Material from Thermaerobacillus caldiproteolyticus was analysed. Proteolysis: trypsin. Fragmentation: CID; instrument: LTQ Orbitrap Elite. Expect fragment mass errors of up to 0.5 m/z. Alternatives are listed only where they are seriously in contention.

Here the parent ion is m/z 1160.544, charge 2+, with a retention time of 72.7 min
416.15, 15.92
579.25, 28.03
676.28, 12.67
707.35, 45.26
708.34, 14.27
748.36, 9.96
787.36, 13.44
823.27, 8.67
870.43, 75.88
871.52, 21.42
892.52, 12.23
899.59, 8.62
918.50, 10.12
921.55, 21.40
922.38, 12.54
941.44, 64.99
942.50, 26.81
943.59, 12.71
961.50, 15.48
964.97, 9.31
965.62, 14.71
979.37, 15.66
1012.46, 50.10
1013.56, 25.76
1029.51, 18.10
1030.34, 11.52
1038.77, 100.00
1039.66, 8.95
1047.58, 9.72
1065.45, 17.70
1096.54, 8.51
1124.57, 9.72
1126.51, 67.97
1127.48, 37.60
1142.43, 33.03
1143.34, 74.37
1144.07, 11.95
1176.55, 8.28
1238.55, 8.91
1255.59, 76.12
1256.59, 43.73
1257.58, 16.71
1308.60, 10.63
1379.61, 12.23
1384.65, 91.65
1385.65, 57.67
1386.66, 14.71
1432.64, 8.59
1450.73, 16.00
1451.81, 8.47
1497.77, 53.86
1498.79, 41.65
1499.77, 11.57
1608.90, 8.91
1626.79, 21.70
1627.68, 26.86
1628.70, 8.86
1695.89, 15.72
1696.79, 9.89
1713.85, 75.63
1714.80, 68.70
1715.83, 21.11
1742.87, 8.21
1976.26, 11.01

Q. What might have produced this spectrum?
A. EDFSKSELEENAAYQYAAVR (confidence 0.99)

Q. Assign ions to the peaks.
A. {"y18++": 1038.77, "y12": 1384.65, "y11": 1255.59, "y7": 870.43, "y15": 1713.85, "y15 iso1": 1714.80, "y10": 1126.51, "y8": 941.44, "y12 iso1": 1385.65, "y13": 1497.77, "y9": 1012.46, "y6": 707.35, "y11 iso1": 1256.59, "y13 iso1": 1498.79, "y10 iso1": 1127.48, "y5 or a5": 579.25, "y14 iso1": 1627.68, "y8 iso1": 942.50, "y9 iso1": 1013.56, "y14": 1626.79, "y7 iso1": 871.52, "y16++": 921.55, "y18-H2O++": 1029.51, "b9": 1065.45, "b13": 1450.73, "y4": 416.15, "y6 iso1": 708.34, "b6-H2O": 676.28, "b12": 1379.61, "b11": 1308.60, "b8-H2O": 918.50, "b9-H2O": 1047.58, "y17++": 964.97, "y11-NH3": 1238.55, "b7": 823.27, "b13-H2O": 1432.64, "b13 iso1": 1451.81, "b10-H2O": 1176.55}

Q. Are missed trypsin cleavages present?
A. n = 1; after K5.

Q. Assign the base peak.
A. Ion y18++ is the peak at m/z 1038.77: the last 18 residues (FSKSELEENAAYQYAAVR), charge 2+.

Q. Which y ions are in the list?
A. y4, y6, y7, y8, y9, y10, y11, y12, y13, y14, y15, y16, y17 and y18.